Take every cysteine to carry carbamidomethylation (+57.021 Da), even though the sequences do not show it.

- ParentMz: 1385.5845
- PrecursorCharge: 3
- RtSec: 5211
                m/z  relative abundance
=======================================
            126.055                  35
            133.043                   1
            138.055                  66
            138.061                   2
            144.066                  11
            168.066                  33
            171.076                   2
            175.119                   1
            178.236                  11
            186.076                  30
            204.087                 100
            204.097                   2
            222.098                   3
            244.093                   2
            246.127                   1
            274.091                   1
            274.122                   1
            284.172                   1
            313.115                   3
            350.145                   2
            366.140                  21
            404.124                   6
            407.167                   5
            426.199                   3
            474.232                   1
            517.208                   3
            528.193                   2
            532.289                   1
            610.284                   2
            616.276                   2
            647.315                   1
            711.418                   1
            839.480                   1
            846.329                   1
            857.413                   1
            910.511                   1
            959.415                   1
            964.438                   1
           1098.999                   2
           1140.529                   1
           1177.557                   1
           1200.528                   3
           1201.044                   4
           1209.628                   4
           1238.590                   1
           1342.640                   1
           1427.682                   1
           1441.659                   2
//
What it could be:
* DQCIVDDITYNVNDTFHK plus an N-glycan near 1956 Da; its composition is open, taking the precursor as the M+2 isotope peak (90%)
Ions assigned:
284.172 → y(2)
532.289 → y(4)
647.315 → y(5)
1238.590 → y(10)
244.093 → b(2)
404.124 → b(3)
517.208 → b(4)
616.276 → b(5)
846.329 → b(7)
959.415 → b(8)
138.055 → oxonium HexNAc fragment
144.066 → oxonium HexNAc fragment
168.066 → oxonium HexNAc-2H2O
186.076 → oxonium HexNAc-H2O
204.087 → oxonium HexNAc
366.140 → oxonium HexHexNAc
528.193 → oxonium Hex2HexNAc
1098.999 → Y0 2+
1200.528 → Y1 2+
246.127 → CI-CO internal
274.122 → CI internal
133.043 → imm(C(cam))

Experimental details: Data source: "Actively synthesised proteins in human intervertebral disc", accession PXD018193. The sample derives from Homo sapiens. Disc explants cultured 7 days in hypoxia with Arg6/Lys4 SILAC medium; pulverised, GuHCl extraction, ethanol precipitation, TCEP/iodoacetamide, Trypsin/LysC digestion; nanoLC C18 50 cm, Orbitrap Fusion Lumos positive DDA HCD. The proteins were cleaved with trypsin. Instrument used: Orbitrap Fusion Lumos. Fragmentation used: HCD.